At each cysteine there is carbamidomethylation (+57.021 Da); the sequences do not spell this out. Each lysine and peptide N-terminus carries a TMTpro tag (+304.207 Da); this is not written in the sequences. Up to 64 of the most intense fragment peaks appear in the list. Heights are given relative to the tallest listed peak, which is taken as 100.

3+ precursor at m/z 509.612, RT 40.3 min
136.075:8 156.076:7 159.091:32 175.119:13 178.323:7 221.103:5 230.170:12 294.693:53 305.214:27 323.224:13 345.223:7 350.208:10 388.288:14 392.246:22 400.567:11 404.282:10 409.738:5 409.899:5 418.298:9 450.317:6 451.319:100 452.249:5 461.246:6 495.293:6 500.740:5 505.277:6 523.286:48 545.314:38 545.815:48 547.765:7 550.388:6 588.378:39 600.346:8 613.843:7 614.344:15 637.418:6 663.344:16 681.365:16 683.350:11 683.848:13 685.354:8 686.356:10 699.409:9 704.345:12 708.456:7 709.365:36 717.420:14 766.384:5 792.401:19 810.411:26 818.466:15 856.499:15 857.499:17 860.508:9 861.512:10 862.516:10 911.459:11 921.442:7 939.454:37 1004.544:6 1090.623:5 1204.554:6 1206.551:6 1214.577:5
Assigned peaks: 159.09 imm(W); 294.69 y2++; 305.21 tag ion; 350.21 y3-H2O++; 392.25 b1; 409.74 y4++; 451.32 y1; 495.29 a2; 505.28 b2-H2O; 523.29 b2; 588.38 y2; 681.37 a3; 699.41 y3-H2O; 709.37 b3; 717.42 y3; 792.40 b4-H2O; 810.41 b4; 818.47 y4; 911.46 a5; 921.44 b5-H2O; 939.45 b5; 1004.54 y5
Top candidate: SMWTEHK (99%)
Calculated monoisotopic mass: 1525.8208 Da
Share of listed intensity explained: 55%
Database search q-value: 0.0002
Protein: Pre-mRNA-processing factor 40 homolog A (PRPF40A, O75400)
Location: 144-150
Protein's organism: Homo sapiens
Precursor neutral mass: 1525.814 Da

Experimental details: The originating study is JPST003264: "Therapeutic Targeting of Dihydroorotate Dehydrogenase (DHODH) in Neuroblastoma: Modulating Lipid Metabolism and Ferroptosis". The sample analysed here came from Homo sapiens. Sample details: strain: SK-N-BE(2)C; material: cells; medium: DMEM with 10% fetal bovine serum; mixed conditions: Regorafenib vs DMSO vehicle, DHODH shRNA knockdown vs LacZ control; fraction: fraction 7. Protease used: trypsin. Data were collected with HCD fragmentation on Orbitrap Fusion Lumos.